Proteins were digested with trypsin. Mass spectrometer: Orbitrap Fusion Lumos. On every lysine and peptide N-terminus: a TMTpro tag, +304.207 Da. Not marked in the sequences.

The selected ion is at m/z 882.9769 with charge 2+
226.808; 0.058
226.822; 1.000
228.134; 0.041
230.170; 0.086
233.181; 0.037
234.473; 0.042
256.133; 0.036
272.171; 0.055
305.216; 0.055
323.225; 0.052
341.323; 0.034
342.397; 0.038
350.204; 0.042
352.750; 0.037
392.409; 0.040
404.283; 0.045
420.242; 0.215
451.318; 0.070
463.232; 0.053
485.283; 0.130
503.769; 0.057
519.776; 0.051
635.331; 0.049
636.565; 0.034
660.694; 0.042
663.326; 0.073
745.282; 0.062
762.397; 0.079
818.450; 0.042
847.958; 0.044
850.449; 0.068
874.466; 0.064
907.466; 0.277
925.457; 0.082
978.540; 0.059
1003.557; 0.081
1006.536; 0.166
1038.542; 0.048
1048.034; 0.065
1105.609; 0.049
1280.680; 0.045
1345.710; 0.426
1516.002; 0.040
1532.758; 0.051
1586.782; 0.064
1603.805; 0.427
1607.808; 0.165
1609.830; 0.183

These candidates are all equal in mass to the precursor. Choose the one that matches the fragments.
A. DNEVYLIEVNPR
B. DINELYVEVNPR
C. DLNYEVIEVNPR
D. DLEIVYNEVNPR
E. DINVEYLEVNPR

The answer is A. Number of matched b and y ions: 10 for A, 5 for B, 6 for C, 5 for D and 6 for E.

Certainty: 99%
Fragment assignments: 272.171 y2, 485.283 y4, 1003.557 y8, 1345.710 y11, 420.242 b1, 663.326 b3, 762.397 b4, 925.457 b5, 1038.542 b6, 1280.680 b8, 635.331 a3, 874.466 precursor-NH3^2+, 305.216 tag ion